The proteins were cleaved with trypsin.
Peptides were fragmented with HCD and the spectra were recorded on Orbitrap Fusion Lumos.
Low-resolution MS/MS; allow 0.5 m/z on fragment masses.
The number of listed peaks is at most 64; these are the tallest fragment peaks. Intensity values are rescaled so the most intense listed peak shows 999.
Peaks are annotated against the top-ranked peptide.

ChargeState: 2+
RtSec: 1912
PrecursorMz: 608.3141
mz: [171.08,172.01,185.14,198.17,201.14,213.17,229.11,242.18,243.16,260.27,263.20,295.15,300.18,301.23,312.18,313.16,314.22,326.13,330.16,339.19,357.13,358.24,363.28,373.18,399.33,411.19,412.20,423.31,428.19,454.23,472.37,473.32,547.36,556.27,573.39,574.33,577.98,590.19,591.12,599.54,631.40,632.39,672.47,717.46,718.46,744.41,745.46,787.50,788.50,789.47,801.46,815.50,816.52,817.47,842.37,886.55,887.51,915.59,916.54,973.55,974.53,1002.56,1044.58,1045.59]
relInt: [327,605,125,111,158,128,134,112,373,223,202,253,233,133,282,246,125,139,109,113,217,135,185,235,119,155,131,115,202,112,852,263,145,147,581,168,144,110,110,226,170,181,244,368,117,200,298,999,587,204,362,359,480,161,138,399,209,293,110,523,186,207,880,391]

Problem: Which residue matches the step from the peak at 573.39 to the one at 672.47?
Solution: The difference is 99.08, which corresponds to valine (V), residue mass 99.07.

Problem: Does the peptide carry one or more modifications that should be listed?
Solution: Yes, namely carbamylation on the N-terminus.

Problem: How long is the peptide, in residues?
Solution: 11 residues long.

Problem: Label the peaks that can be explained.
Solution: b(1) at 172.01; y(2)-H2O at 242.18; b(2) at 243.16; y(2) at 260.27; b(3)-H2O at 312.18; b(3) at 330.16; b(4)-H2O at 411.19; y(4) at 472.37; y(4) isotope at 473.32; y(5) at 573.39; y(5) isotope at 574.33; precursor-H2O++ at 599.54; y(6) at 672.47; b(7) at 744.41; y(7) at 787.50; y(7) isotope at 788.50; y(8) at 886.55; y(8) isotope at 887.51; y(9) at 973.55; y(9) isotope at 974.53; y(10) at 1044.58; y(10) isotope at 1045.59

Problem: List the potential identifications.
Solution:
#1 (carb)-QASVDVTPDLK	90%

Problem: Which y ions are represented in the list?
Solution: y2, y4, y5, y6, y7, y8, y9 and y10.

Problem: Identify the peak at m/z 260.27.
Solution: The peak at m/z 260.27 belongs to y(2), i.e. the last 2 residues (LK), charge 1+.

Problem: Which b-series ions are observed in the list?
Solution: b1, b2, b3 and b7.

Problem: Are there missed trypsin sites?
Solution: No missed sites.